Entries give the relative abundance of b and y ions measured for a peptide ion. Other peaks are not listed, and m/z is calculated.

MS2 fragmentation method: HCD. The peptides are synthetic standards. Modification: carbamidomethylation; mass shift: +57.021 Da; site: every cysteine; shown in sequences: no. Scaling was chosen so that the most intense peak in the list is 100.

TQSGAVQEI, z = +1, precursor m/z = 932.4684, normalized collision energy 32
544.27  35 = b6
445.20  67 = b5
389.20  33 = y3
317.15  27 = b3
230.11  100 = b2
132.10  32 = y1

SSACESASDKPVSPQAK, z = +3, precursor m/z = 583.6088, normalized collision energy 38
1343.68  6 = y13
1214.64  14 = y12
1127.61  9 = y11
1056.57  21 = y10
969.54  8 = y9
854.51  17 = y8
787.88  15 = y15²⁺
752.36  21 = y14²⁺
726.41  100 = y7
672.34  20 = y13²⁺
629.36  10 = y6
607.82  30 = y12²⁺
564.31  11 = y11²⁺
530.29  47 = y5
528.79  6 = y10²⁺
443.26  57 = y4
427.76  6 = y8²⁺
363.71  10 = y7²⁺
346.21  6 = y3
246.11  6 = b3
218.15  22 = y2
175.07  36 = b2
147.11  20 = y1

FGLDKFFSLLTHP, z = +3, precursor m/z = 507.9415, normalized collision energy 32
961.51  46 = y8
814.45  38 = y7
687.87  90 = y12²⁺
667.38  58 = y6
602.82  43 = y10²⁺
580.35  34 = y5
561.30  52 = b5
545.31  47 = y9²⁺
467.26  100 = y4
354.18  40 = y3
253.13  53 = y2
205.10  52 = b2
116.07  97 = y1

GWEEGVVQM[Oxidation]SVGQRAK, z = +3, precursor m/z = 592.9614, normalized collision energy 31
1119.59  11 = y10
1020.53  19 = y9
892.47  17 = y8
885.41  2 = b8
767.39  84 = y14²⁺
745.43  22 = y7
702.87  46 = y13²⁺
658.40  10 = y6
638.35  59 = y12²⁺
609.83  6 = y11²⁺
560.30  40 = y10²⁺
559.33  31 = y5
510.77  16 = y9²⁺
446.74  4 = y8²⁺
374.25  5 = y3
373.15  10 = b3
244.11  100 = b2
218.15  4 = y2
147.11  19 = y1

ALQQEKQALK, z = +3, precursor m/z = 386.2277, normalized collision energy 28
844.49  38 = y7
826.44  24 = b7
716.43  46 = y6
587.39  25 = y5
543.32  100 = y9²⁺
486.78  94 = y8²⁺
459.29  22 = y4
422.75  17 = y7²⁺
331.23  28 = y3
313.19  10 = b3
260.20  27 = y2
185.13  42 = b2
147.11  90 = y1

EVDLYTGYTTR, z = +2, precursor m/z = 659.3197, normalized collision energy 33
1188.59  1 = y10
1089.52  51 = y9
974.49  20 = y8
861.41  90 = y7
698.35  100 = y6
620.29  1 = b5
597.30  48 = y5
540.28  9 = y4
457.23  5 = b4
431.21  1 = y7²⁺
377.21  10 = y3
349.68  1 = y6²⁺
344.15  30 = b3
276.17  4 = y2
229.12  16 = b2
175.12  8 = y1

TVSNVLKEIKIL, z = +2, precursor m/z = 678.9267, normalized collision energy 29
1225.75  1 = b11
1156.73  27 = y10
1112.67  19 = b10
1069.70  5 = y9
984.57  55 = b9
955.66  4 = y8
871.49  26 = b8
856.59  21 = y7
743.50  12 = y6
742.45  3 = b7
628.40  6 = y11²⁺
615.41  6 = y5
614.35  7 = b6
613.38  100 = b11²⁺
578.87  51 = y10²⁺
556.84  15 = b10²⁺
535.35  5 = y9²⁺
501.27  24 = b5
492.79  1 = b9²⁺
486.36  8 = y4
478.33  1 = y8²⁺
436.25  2 = b8²⁺
402.20  13 = b4
373.28  24 = y3
288.16  11 = b3
245.19  50 = y2
201.12  63 = b2
132.10  4 = y1

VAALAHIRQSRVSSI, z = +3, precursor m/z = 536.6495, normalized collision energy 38
1045.61  1 = y9
932.53  1 = y8
776.43  3 = y7
754.94  95 = y14²⁺
719.42  100 = y13²⁺
695.41  1 = b13²⁺
683.90  34 = y12²⁺
648.37  2 = y6
627.36  51 = y11²⁺
602.36  1 = b11²⁺
591.84  14 = y10²⁺
561.34  1 = y5
523.31  5 = y9²⁺
466.77  3 = y8²⁺
306.17  1 = y3
242.15  8 = b3
219.13  2 = y2
171.11  28 = b2
132.10  4 = y1
110.07  4 = H immonium

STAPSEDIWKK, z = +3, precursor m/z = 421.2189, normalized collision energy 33
1002.53  8 = y8
905.47  52 = y7
818.44  15 = y6
689.40  16 = y5
574.37  14 = y4
537.28  11 = y9²⁺
501.77  100 = y8²⁺
461.29  32 = y3
453.24  10 = y7²⁺
409.72  1 = y6²⁺
357.18  1 = b4
345.20  2 = y5²⁺
287.69  6 = y4²⁺
275.21  27 = y2
260.12  1 = b3
231.15  1 = y3²⁺
189.09  36 = b2
147.11  27 = y1

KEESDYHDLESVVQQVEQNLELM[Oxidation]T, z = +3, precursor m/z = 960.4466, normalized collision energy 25
1307.12  42 = b22²⁺
1250.58  77 = b21²⁺
1186.06  51 = b20²⁺
1129.51  39 = b19²⁺
1008.46  44 = b17²⁺
943.94  85 = b16²⁺
894.41  82 = b15²⁺
830.38  51 = b14²⁺
766.35  87 = b13²⁺
716.82  47 = b12²⁺
667.28  34 = b11²⁺
623.76  22 = b10²⁺
589.25  15 = b5
380.18  66 = y3
267.10  100 = y2

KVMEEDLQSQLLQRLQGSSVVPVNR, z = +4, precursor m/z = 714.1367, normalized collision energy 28
1188.56  6 = b10
1135.59  11 = b20²⁺
1086.06  9 = b19²⁺
1060.50  2 = b9
1042.54  7 = b18²⁺
1005.07  2 = y18²⁺
999.03  3 = b17²⁺
973.47  9 = b8
970.52  11 = b16²⁺
941.04  28 = y17²⁺
914.51  13 = y9
906.49  9 = b15²⁺
897.52  11 = y16²⁺
857.48  2 = y8
849.95  8 = b14²⁺
845.41  13 = b7
833.49  36 = y15²⁺
776.95  52 = y14²⁺
771.90  2 = b13²⁺
770.45  7 = y7
732.32  19 = b6
720.41  25 = y13²⁺
707.87  2 = b12²⁺
683.42  11 = y6
666.35  3 = b17³⁺
656.38  9 = y12²⁺
651.32  9 = b11²⁺
647.35  3 = b16³⁺
617.30  4 = b5
604.66  2 = b15³⁺
598.68  2 = y16³⁺
594.78  5 = b10²⁺
584.35  30 = y5
566.97  2 = b14³⁺
530.75  7 = b9²⁺
488.25  2 = b4
487.24  6 = b8²⁺
485.28  100 = y4
423.21  4 = b7²⁺
388.23  4 = y3
366.67  1 = b6²⁺
359.21  3 = b3
292.68  5 = y5²⁺
289.16  2 = y2
243.15  19 = y4²⁺
228.17  2 = b2
175.12  6 = y1

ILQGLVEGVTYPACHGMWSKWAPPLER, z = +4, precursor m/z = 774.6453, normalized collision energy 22
1236.58  7 = y21²⁺
1172.06  12 = y20²⁺
1143.55  3 = y19²⁺
1094.02  21 = y18²⁺
1043.49  16 = y17²⁺
1010.59  5 = b10
994.83  10 = y26³⁺
961.96  62 = y16²⁺
957.14  98 = y25³⁺
914.45  100 = y24³⁺
913.95  3 = b17²⁺
913.43  4 = y15²⁺
909.54  6 = b9
895.44  18 = y23³⁺
877.92  4 = y14²⁺
868.47  10 = y7
857.75  84 = y22³⁺
824.72  74 = y21³⁺
810.47  8 = b8
797.90  4 = y13²⁺
781.71  73 = y20³⁺
762.70  12 = y19³⁺
753.45  18 = b7
729.68  23 = y18³⁺
729.37  4 = y12²⁺
696.00  17 = y17³⁺
682.39  11 = y6
641.64  34 = y16³⁺
624.41  24 = b6
611.35  28 = y5
542.30  2 = y9²⁺
525.34  36 = b5
514.30  2 = y4
498.78  2 = y8²⁺
434.74  4 = y7²⁺
412.26  26 = b4
355.23  62 = b3
306.18  12 = y5²⁺
304.16  1 = y2
227.18  100 = b2
175.12  6 = y1